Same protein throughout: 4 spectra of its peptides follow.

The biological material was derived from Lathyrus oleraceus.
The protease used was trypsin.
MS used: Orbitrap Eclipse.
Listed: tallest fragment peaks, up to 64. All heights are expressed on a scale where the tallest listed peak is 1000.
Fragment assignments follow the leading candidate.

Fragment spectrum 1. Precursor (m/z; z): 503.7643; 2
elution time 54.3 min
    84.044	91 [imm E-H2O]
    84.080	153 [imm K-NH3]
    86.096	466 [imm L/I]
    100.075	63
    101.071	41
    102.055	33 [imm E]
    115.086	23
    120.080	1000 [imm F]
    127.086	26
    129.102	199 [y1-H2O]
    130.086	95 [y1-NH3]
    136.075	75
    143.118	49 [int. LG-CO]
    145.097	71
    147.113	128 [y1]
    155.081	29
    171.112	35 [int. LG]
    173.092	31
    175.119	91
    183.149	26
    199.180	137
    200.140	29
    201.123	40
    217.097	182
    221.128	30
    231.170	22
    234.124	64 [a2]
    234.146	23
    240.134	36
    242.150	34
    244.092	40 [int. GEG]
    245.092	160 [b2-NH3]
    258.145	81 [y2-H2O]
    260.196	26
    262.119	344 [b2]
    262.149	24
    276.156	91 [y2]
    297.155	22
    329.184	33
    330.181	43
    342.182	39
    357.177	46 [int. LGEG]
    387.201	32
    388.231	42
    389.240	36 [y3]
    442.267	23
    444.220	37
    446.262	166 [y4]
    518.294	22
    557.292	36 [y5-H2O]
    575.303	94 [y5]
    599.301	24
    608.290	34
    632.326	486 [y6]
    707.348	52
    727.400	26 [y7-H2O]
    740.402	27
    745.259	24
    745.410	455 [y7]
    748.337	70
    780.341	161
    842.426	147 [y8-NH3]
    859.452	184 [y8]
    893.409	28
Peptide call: FNLGEGLEK
Certainty: 99%

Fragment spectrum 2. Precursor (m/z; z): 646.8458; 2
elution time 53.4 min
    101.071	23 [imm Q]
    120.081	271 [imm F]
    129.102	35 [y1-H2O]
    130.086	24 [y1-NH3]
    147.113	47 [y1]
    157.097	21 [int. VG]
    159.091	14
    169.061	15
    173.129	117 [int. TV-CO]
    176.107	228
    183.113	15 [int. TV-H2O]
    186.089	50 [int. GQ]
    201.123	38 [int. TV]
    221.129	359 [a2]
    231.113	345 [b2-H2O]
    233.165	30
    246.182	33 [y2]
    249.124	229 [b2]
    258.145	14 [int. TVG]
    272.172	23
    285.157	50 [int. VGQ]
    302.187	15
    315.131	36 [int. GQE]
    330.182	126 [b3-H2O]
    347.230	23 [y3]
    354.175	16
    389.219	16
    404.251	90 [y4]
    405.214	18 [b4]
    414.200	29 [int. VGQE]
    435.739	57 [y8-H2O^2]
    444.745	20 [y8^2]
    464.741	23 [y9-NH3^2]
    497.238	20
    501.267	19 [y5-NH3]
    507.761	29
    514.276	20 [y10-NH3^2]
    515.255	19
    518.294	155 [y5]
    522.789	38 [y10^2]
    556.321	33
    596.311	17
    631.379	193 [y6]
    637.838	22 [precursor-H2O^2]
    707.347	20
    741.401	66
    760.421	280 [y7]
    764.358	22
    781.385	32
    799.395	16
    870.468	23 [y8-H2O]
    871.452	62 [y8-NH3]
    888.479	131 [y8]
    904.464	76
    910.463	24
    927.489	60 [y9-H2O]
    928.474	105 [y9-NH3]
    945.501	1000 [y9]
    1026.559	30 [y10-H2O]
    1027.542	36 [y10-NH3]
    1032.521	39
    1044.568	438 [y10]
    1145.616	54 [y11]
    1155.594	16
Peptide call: FTVGQELNGTVK
Certainty: 99%

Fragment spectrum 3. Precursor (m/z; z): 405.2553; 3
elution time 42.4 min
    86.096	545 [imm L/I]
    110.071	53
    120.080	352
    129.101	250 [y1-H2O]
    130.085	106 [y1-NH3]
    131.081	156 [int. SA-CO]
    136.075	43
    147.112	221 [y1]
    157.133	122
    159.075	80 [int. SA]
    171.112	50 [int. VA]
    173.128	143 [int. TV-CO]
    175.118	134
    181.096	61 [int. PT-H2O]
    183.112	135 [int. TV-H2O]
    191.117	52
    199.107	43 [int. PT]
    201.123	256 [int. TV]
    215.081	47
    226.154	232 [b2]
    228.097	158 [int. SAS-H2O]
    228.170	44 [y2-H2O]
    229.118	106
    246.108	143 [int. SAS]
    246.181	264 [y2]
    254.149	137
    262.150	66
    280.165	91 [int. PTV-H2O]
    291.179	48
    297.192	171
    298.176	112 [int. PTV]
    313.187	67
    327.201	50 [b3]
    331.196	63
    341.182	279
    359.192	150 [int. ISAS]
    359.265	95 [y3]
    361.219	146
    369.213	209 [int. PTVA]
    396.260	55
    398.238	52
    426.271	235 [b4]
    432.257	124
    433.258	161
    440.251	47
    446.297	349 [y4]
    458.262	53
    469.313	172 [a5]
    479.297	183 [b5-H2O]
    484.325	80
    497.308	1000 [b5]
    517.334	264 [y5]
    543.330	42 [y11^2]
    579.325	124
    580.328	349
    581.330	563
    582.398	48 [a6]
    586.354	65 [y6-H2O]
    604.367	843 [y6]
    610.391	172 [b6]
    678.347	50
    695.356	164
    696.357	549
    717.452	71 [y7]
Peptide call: KPTVAISASLVK
Certainty: 99%

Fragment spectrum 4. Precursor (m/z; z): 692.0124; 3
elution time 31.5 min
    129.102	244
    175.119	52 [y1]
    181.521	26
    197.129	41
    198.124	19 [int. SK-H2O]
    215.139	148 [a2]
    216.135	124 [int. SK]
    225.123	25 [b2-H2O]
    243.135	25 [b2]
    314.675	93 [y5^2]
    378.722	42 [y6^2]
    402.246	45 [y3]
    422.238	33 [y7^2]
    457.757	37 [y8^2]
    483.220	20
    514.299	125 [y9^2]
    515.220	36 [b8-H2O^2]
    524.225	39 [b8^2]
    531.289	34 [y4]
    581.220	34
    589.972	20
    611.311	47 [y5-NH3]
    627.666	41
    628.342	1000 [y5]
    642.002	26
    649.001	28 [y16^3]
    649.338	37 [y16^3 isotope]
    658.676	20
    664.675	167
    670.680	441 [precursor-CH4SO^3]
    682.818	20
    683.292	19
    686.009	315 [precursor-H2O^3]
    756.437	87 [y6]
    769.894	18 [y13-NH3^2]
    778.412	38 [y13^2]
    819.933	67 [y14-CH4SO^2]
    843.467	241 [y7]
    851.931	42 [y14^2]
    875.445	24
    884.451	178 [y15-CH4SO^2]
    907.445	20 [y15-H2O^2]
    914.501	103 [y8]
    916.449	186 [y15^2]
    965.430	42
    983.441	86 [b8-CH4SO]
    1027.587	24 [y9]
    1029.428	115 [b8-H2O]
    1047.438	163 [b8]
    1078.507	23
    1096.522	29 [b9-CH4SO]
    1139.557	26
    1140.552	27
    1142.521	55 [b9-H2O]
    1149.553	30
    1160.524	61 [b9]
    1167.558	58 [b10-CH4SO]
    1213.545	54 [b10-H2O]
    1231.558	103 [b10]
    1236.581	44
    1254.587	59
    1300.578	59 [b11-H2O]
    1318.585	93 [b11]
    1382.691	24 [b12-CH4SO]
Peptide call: ELEM[+15.9949]QREDLASKPENIR
Certainty: 99%

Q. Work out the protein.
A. Elongation factor Ts, mitochondrial (EFTS, A0A9D4YQ80, Pisum sativum).

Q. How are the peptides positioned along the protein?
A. FTVGQELNGTVK (250-261), FNLGEGLEK (789-797), KPTVAISASLVK (835-846), ELEMQREDLASKPENIR (961-977).

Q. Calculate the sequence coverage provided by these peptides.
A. Covered residues: 50/1044 (5%).